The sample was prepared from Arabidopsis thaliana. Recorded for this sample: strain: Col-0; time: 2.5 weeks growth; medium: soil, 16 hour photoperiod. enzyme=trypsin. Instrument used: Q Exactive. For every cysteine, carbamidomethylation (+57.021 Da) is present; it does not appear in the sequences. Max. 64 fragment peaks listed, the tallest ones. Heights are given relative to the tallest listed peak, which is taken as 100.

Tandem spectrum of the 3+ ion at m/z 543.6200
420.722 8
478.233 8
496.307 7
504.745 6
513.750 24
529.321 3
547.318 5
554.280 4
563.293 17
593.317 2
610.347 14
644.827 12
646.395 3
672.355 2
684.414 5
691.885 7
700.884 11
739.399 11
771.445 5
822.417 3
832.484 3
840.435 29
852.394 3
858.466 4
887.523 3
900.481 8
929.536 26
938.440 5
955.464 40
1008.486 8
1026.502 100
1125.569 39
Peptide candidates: {"NLLYVADTENHALR": 0.99}
PTMs: none | Chemical formula: C71H113N21O23 | Mass error: +3.9 ppm | Intensity explained: 79% | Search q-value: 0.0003 | Measured neutral mass: 1627.838 Da
Explained peaks:
420.722 8 y7^2
478.233 8 y8^2
496.307 7 y4
504.745 6 y9-H2O^2
513.750 24 y9^2
529.321 3 unassigned
547.318 5 unassigned
554.280 4 y10-H2O^2
563.293 17 y10^2
593.317 2 y5-NH3
610.347 14 y5
644.827 12 y11^2
646.395 3 unassigned
672.355 2 unassigned
684.414 5 unassigned
691.885 7 unassigned
700.884 11 unassigned
739.399 11 y6
771.445 5 unassigned
822.417 3 y7-H2O
832.484 3 unassigned
840.435 29 y7
852.394 3 unassigned
858.466 4 unassigned
887.523 3 unassigned
900.481 8 unassigned
929.536 26 unassigned
938.440 5 y8-NH3
955.464 40 y8
1008.486 8 y9-H2O
1026.502 100 y9
1125.569 39 y10